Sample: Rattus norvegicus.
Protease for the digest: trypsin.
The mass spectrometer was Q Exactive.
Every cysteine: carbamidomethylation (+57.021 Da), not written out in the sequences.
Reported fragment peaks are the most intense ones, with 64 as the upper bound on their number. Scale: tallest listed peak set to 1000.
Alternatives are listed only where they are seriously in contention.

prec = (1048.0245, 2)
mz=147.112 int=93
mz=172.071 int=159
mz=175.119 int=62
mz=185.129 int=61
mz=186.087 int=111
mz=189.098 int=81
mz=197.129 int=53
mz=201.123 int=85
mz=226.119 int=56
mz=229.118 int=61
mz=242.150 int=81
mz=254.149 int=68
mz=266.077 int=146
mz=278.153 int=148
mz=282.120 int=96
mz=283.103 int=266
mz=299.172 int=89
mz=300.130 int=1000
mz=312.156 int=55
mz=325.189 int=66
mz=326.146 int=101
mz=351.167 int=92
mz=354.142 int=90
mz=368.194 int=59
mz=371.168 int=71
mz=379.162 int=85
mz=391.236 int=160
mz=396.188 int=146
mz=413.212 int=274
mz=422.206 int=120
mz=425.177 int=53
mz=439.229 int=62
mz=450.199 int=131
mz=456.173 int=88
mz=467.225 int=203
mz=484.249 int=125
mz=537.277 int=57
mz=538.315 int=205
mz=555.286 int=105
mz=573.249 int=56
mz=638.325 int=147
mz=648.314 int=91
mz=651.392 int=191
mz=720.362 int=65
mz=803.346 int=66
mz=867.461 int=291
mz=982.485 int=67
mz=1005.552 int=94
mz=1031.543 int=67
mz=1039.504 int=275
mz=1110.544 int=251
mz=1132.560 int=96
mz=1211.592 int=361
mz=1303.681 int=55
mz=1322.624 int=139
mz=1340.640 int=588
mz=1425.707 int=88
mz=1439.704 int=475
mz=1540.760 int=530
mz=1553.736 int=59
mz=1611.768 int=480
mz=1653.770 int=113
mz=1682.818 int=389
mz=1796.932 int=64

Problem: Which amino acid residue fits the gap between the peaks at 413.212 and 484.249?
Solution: The distance between the peaks is 71.037, which fits the residue mass of alanine (A), 71.037.

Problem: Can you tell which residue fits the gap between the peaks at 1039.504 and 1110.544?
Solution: Delta = 71.040; match: alanine (A) (residue mass 71.037).

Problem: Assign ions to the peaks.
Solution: y1 = 147.112; y2 = 278.153; y3 = 391.236; y5 = 651.392; y7 = 867.461; y8 = 982.485; y9 = 1039.504; y10 = 1110.544; y11 = 1211.592; y12 = 1340.640; y13 = 1439.704; y13(2+) = 720.362; y14 = 1540.760; y15 = 1611.768; y16 = 1682.818; b2 = 172.071; b3 = 300.130; b4 = 413.212; b5 = 484.249; b6 = 555.286; y12-H2O = 1322.624; b3-H2O = 282.120; b3-NH3 = 283.103; b4-NH3 = 396.188; b5-NH3 = 467.225; b6-H2O = 537.277; b7-H2O = 638.325; int LA = 185.129; int GQ = 186.087; int TV = 201.123; int VE = 229.118; int QL = 242.150; int GQL = 299.172

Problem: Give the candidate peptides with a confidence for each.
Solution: {"NGQLAATVETAGDSELFLMK": 0.99}

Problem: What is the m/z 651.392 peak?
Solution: The ion observed at m/z 651.392 is y5. It represents the last 5 residues (LFLMK), charge 1+.

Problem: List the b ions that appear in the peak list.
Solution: b2, b3, b4, b5 and b6.

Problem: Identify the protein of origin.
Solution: Fascin (Fscn1, P85845), residues 360 to 379; the same sequence is also encoded elsewhere (other genes: 1).